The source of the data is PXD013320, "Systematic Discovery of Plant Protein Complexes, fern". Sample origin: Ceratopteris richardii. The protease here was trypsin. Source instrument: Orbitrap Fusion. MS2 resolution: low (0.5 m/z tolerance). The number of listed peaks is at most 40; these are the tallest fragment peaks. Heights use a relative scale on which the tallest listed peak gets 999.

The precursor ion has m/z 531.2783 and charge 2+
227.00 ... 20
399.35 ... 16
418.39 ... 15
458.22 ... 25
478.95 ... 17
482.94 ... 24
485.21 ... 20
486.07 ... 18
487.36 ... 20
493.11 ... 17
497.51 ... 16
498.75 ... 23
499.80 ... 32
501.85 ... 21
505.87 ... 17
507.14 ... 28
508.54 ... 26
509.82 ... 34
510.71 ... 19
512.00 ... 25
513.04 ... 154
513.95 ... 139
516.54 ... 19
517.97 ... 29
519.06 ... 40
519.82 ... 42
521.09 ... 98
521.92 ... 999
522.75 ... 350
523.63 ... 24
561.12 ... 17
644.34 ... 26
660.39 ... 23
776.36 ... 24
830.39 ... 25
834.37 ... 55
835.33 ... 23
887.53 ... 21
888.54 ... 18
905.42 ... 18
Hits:
  RESASLWGR (strong)
Modifications: none
Chemical formula: C45H72N16O14
Calculated monoisotopic mass: 1060.5414 Da
Error: +0.6 ppm
Bonds covered: 3 of 8
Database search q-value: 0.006
Peak labels:
776.36: y7
644.34: b6
830.39: b7
513.04: b5-H2O
521.92: precursor-H2O++